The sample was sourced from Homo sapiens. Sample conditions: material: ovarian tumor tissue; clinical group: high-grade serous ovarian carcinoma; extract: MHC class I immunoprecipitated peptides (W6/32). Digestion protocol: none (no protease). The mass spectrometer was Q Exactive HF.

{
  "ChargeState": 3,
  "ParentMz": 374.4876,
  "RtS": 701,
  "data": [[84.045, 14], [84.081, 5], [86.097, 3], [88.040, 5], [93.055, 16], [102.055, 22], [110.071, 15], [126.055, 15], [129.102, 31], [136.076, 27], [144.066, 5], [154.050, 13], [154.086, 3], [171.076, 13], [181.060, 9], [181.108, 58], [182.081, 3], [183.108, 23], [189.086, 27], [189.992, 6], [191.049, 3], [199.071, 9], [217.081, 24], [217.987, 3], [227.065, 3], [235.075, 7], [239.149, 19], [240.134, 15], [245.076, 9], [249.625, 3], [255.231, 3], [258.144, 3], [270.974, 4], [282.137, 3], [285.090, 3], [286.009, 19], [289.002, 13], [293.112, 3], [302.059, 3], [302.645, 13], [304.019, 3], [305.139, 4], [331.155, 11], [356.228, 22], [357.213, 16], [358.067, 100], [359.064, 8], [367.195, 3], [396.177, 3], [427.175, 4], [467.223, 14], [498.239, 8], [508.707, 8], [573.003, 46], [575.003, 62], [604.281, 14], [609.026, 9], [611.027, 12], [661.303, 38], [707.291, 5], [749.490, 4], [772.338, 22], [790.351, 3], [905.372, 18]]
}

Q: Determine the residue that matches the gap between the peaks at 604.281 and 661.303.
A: They sit 57.022 apart, and that matches glycine (G) (residue mass 57.021).

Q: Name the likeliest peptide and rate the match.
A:
1) SEDEGHREY, probability 99%

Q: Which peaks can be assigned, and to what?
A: 661.303 is y5 | 189.086 is a2 | 136.076 is Imm-Y | 217.081 is b2 | 772.338 is y6-H2O | 102.055 is Imm-E | 905.372 is y7 | 110.071 is Imm-H | 84.045 is Imm-E-H2O | 467.223 is y3 | 604.281 is y4 | 302.645 is y4(2+) | 331.155 is y5(2+) | 199.071 is b2-H2O | 508.707 is y8-H2O(2+) | 88.040 is Imm-D | 293.112 is y2-H2O | 790.351 is y6 | 182.081 is y1

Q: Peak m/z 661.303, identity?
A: m/z 661.303, ion y5, the last 5 residues (GHREY), charge 1+.